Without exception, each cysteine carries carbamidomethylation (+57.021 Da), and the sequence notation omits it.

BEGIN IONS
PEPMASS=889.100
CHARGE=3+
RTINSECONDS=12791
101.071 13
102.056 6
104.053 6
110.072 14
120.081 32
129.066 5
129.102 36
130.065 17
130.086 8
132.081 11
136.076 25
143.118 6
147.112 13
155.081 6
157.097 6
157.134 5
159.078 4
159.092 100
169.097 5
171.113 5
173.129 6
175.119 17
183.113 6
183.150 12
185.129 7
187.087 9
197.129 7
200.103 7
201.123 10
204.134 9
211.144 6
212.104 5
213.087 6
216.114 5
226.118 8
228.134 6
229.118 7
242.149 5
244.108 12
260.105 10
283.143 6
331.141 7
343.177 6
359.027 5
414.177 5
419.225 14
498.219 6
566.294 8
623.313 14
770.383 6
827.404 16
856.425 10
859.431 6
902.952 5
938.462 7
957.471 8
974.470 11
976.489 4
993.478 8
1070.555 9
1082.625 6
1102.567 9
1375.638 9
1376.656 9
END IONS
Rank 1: VGWSTMQASLDLGTDKFGFGFGGTGK picked at isotope +1
Probability correct: 0.90
Runners-up: none found
Modified residues: none
Chemical formula: C120H178N30O37S
Calculated monoisotopic mass: 2663.2690 Da
Bond coverage: 11 of 25
Protein's organism: Homo sapiens
Measured neutral mass: 2664.278 Da (M+1 peak)
Stretches of unproven order: V1-G2, S4-D15, G22-T24
Assigned peaks: 101.071 = imm(Q), 104.053 = imm(M), 120.081 = imm(F), 129.102 = a2, 130.086 = y1-NH3, 143.118 = internal-LG-CO, 147.112 = y1, 157.097 = b2, 159.078 = internal-AS, 159.092 = imm(W), 171.113 = internal-LG, 173.129 = internal-SL-CO, 183.113 = internal-SL-H2O, 200.103 = internal-QA, 201.123 = internal-SL, 204.134 = y2, 216.114 = internal-GW-CO, 229.118 = internal-LD, 244.108 = internal-GW, 260.105 = internal-MQ, 331.141 = internal-GWS, 343.177 = b3, 419.225 = y5, 566.294 = y6, 623.313 = y7, 770.383 = y8, 827.404 = y9, 974.470 = y10, 993.478 = y20-NH3^2, 1102.567 = y11

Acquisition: Sample source (organism): Homo sapiens. Conditions of this sample: material: peripheral blood mononuclear cells; treatment: inflammatory stimulation plus dexamethasone; extract: nuclear proteins; method: Q Exactive LC-MS/MS. The protein sample was treated with trypsin for digestion. Fragmentation by HCD.